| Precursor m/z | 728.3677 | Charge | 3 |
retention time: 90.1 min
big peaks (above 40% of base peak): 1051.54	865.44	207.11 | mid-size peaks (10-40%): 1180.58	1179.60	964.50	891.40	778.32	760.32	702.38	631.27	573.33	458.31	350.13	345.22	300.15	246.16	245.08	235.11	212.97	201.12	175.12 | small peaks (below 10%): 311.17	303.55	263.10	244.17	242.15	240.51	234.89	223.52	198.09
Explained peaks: 175.12 y(1); 246.16 y(2); 345.22 y(3); 458.31 y(4); 573.33 y(5); 702.38 y(6); 865.44 y(7); 964.50 y(8); 1051.54 y(9); 1179.60 y(10); 235.11 b(2); 350.13 b(3); 778.32 b(7); 891.40 b(8); 631.27 b(6)-H2O; 760.32 b(7)-H2O; 207.11 a(2); 242.15 int(IQ); 245.08 int(DE); 263.10 int(FD); 300.15 int(ELG)
Rank 1: SFDELGEIIQSVYEDLVAR, 99%
PTMs: none; Mass error: +0.9 ppm; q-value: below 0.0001; From protein: ATP-citrate synthase (ACLY, Q32PF2); Protein positions: 779-797; Taxon: Bos taurus; Neutral mass: 2182.081 Da; Residues the ladder does not order: S1-F2, E4-E7

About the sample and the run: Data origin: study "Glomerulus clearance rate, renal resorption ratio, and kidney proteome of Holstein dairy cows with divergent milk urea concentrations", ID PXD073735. Sample source (organism): Bos taurus. Experimental condition: strain: German Holstein; material: kidney cortex and medulla; medium: total mixed ration, 15% crude protein. The digestion used trypsin. The spectra were recorded on Q Exactive HF.